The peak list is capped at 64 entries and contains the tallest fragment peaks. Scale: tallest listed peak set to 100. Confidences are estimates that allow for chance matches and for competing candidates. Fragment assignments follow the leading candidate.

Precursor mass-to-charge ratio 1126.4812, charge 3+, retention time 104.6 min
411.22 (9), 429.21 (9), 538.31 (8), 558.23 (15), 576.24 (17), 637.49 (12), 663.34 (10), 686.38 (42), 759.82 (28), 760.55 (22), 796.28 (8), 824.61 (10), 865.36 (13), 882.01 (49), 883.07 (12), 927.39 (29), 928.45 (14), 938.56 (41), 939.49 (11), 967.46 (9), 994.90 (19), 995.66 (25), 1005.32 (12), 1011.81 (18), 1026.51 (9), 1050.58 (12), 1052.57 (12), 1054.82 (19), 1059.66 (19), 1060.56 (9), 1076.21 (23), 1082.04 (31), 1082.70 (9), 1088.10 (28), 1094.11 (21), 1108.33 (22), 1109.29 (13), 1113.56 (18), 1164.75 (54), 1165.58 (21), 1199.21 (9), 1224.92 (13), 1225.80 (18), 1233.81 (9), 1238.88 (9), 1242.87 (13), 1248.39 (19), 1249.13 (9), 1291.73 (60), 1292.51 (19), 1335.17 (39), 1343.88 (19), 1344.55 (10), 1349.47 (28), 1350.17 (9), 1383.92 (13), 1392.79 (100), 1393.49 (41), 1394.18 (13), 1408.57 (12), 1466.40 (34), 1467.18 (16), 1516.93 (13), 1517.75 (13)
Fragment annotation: y3 +S[Phospho]PK at 411.22; y8 at 927.39; y9 +V at 1026.51; y12 2+ +PTF at 686.38; y14 2+ +EF at 824.61; y15 2+ +D at 882.01; y16 2+ +I at 938.56; y18 2+ +EI at 1059.66; y20 2+ +PI at 1164.75; y21 2+ +S[Phospho] at 1248.39; y22 2+ +S at 1291.73; y23 2+ +D at 1349.47; y24 2+ +S at 1392.79; y25 2+ +F at 1466.40; y26 2+ +T at 1516.93; b7 at 796.28; b18 2+ at 1052.57; y21-H3PO4 2+ at 1199.21; y22-H3PO4 2+ at 1242.87; y24-H3PO4 2+ at 1343.88; b4-H2O at 429.21; b5-H2O at 576.24; b6-H2O at 663.34; b8-H2O at 865.36; y13 2+ or b14-H3PO4 2+ at 759.82; y17 2+ or b17-H2O 2+ at 994.90
ID: ESETFSDSS[Phospho]PIEIIDEFPTFVSAKDDS[Phospho]PK [likely] or ESETFSDSS[Phospho]PIEIIDEFPTFVS[Phospho]AKDDSPK [long shot]
Protein match: Reticulon-4 (Rtn4, Q99P72); Taxon: Mus musculus; Measured neutral mass: 3376.422 Da

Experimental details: Organism(s): Mus musculus. Sample conditions: material: hippocampus; time: 9 months of age; extract: TiO2-enriched phosphopeptides. The protein sample was treated with trypsin for digestion. Which instrument and fragmentation? LTQ Orbitrap Elite and CID. The fragment scans are low resolution (about ±0.5 m/z).